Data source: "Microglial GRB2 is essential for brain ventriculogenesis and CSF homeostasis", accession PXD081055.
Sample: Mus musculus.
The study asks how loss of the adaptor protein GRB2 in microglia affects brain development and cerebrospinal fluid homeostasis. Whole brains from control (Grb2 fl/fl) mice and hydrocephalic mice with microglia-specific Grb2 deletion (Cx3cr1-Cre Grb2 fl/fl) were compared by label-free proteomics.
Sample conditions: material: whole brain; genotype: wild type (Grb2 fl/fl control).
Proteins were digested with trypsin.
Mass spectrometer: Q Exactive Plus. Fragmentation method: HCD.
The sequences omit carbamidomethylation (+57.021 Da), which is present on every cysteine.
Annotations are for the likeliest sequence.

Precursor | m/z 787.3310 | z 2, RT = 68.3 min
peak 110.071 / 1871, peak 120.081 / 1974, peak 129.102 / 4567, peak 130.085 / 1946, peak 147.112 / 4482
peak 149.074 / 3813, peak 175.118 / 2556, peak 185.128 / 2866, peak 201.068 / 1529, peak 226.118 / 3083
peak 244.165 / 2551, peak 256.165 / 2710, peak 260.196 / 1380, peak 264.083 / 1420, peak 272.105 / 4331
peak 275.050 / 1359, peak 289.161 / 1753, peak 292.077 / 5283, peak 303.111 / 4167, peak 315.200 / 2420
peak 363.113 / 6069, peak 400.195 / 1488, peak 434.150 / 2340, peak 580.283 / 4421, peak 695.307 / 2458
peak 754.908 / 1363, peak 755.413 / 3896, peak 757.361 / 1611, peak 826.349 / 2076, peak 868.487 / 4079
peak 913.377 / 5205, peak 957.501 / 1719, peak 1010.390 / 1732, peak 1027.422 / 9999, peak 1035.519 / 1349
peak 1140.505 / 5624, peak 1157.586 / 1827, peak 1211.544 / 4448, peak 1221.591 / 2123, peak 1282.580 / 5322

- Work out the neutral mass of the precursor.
  Result 1572.647 Da; calc: (m/z − 1.00728) × 2.

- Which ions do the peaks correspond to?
  175.118: y1+ +R
289.161: y3+ +GG
580.283: y5+ +QY
695.307: y6+ +D
826.349: y7+ +M
913.377: y8+ +S
1027.422: y9+ +N
1140.505: y10+ +L
1211.544: y11+ +A
1282.580: y12+ +A
292.077: b2+ +MC
363.113: b3+ +A
434.150: b4+ +A
1010.390: y9-NH3+
264.083: a2+
185.128: internal AL
256.165: internal AAL
303.111: internal CAA

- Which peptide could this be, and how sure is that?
  MCAALNSMDQYGGR
Probability correct: 99%

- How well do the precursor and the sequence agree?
  Theoretical m/z 787.3314; mass error -0.6 ppm.

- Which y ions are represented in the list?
  y1, y3, y5, y6, y7, y8, y9, y10, y11 and y12.

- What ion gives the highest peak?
  The peak at m/z 1027.422 is the ion y9+, which here means the last 9 residues (NSMDQYGGR), charge 1+.